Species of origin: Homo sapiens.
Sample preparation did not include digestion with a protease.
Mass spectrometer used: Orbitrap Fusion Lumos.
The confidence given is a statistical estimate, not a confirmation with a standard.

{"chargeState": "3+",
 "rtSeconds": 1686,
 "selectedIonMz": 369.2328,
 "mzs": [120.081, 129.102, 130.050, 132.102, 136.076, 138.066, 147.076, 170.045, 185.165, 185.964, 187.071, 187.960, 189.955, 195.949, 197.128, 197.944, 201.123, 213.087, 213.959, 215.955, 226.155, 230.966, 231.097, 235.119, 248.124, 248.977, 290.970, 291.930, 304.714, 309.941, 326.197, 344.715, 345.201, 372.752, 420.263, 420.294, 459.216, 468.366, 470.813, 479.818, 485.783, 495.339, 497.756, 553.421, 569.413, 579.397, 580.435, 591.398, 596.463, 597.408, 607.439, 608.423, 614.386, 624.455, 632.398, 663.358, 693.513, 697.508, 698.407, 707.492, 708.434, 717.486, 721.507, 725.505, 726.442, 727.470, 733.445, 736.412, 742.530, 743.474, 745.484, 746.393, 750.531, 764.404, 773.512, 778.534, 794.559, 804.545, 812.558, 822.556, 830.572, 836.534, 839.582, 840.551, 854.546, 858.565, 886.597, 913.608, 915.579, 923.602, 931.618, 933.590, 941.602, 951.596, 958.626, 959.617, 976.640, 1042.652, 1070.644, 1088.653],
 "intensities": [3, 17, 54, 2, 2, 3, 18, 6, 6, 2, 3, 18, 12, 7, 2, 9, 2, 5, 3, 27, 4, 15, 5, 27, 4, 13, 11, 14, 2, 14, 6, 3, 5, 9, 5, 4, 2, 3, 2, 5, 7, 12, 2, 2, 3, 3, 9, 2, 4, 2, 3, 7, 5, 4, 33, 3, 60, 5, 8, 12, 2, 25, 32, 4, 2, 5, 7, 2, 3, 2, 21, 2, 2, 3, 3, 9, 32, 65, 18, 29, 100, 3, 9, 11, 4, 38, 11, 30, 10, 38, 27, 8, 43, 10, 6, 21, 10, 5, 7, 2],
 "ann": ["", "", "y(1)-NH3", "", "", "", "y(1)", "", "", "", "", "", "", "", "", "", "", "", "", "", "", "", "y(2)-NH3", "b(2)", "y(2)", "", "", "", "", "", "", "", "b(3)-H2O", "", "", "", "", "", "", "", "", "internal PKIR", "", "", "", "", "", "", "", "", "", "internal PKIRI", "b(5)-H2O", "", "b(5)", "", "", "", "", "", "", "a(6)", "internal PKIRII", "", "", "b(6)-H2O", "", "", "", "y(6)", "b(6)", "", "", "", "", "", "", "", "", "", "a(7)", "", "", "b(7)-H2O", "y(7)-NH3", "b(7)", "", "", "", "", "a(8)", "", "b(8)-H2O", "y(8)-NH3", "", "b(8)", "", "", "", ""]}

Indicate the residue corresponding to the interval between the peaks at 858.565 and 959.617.
Here the gap is 101.052, a match for threonine (T) with its residue mass of 101.048.

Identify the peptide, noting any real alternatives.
{"HPKIRIITQ": 0.99}

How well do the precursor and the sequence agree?
The calculated m/z comes out at 369.2329, for an error of -0.2 ppm.

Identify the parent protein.
Calcium-activated potassium channel subunit alpha-1 (KCNMA1, Q12791), residues 516 to 524.

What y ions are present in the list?
y1, y2 and y6.